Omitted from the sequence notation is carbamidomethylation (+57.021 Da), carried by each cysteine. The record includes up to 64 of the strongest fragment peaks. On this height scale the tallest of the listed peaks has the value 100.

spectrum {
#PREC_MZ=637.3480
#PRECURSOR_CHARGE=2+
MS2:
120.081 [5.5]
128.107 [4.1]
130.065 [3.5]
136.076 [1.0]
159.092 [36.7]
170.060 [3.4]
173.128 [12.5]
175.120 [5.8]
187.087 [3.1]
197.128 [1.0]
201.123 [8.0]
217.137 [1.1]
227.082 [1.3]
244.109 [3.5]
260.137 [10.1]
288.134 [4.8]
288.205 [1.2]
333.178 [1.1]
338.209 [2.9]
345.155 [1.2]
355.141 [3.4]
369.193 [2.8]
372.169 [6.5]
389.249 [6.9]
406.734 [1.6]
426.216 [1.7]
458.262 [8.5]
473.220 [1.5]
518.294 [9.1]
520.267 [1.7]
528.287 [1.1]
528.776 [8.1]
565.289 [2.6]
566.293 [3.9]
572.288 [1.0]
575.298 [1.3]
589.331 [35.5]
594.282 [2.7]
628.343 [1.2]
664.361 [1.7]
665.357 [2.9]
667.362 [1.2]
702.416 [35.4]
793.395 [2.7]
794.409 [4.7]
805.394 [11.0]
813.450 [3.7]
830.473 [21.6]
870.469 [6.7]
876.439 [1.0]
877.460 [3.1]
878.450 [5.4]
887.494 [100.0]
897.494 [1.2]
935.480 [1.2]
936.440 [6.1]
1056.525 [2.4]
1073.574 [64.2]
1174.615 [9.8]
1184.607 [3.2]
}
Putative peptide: VTWGQLAETLR
Chance of being right: 99%
Modified residues: none
Error: -0.9 ppm
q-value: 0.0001
Observed mass: 1272.681 Da
Identified fragments:
159.09,imm W
173.13,a2
175.12,y1
201.12,b2
244.11,WG internal
260.14,TW-CO internal
288.13,TW internal
288.21,y2
345.16,TWG internal
369.19,b3-H2O
372.17,WGQ internal
389.25,y3
406.73,y7-H2O 2+
426.22,b4-H2O
518.29,y4
528.29,y9-H2O 2+
528.78,y9-NH3 2+
572.29,b5
589.33,y5
628.34,prec-H2O 2+
667.36,b6-H2O
702.42,y6
813.45,y7-NH3
830.47,y7
870.47,y8-NH3
887.49,y8
1073.57,y9
1174.62,y10

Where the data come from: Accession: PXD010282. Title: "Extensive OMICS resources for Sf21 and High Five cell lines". Species listed for the study: Spodoptera frugiperda and Trichoplusia ni. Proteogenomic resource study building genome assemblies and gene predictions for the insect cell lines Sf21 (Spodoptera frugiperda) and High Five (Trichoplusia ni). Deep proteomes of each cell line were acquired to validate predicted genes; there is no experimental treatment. Experimental condition: strain: High Five; material: cells; extract: tryptic peptides, high pH reversed-phase prefractionated; method: MaxQuant Andromeda peak list, HCD FTMS. Digestion was done with trypsin. Fragment peaks have been charge-reduced to 1+ wherever their charge could be determined.